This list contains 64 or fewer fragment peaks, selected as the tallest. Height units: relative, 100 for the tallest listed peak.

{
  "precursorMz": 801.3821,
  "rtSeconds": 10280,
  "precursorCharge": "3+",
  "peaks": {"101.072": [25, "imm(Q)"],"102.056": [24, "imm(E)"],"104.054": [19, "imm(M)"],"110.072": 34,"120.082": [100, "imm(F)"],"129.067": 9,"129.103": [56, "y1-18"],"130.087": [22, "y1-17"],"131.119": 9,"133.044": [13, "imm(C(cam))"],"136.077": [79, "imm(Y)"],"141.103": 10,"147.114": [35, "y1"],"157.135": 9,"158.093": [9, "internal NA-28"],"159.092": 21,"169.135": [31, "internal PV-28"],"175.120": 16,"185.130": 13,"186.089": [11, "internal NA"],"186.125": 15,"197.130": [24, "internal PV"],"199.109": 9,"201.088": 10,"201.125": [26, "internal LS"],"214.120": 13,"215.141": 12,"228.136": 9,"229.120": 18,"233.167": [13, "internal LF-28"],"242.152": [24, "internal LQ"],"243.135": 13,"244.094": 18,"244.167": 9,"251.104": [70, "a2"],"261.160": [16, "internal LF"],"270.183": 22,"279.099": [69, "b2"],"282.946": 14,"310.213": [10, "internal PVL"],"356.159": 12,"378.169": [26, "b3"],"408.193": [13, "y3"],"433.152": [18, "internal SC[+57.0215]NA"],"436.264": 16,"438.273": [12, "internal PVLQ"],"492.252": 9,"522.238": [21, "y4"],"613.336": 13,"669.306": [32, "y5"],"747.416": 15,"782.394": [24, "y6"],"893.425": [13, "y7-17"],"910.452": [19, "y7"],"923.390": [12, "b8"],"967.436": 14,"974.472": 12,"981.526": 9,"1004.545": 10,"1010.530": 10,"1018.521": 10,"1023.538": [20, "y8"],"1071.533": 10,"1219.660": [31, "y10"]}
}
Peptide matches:
1) DYVLSC[+57.0215]NAMEPVLQLFNC[+57.0215]TK - 99%
Modifications: carbamidomethylation on C6 and carbamidomethylation on C18; Theoretical neutral mass: 2401.1116 Da; Precursor error: +5.3 ppm; Backbone bonds with an ion: 11 of 19; Protein: Importin subunit alpha (CAALFM_C500150CA, A0A1D8PMU8); Order taken from the database: D1-Y2, L4-A8, M9-E10, P11-V12, C18-T19

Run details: Material from Candida albicans was analysed. The sample: material: isolated mitochondria; extract: FASP trypsin digest. The digestion used trypsin. How were the spectra acquired? On LTQ Orbitrap Elite, using HCD.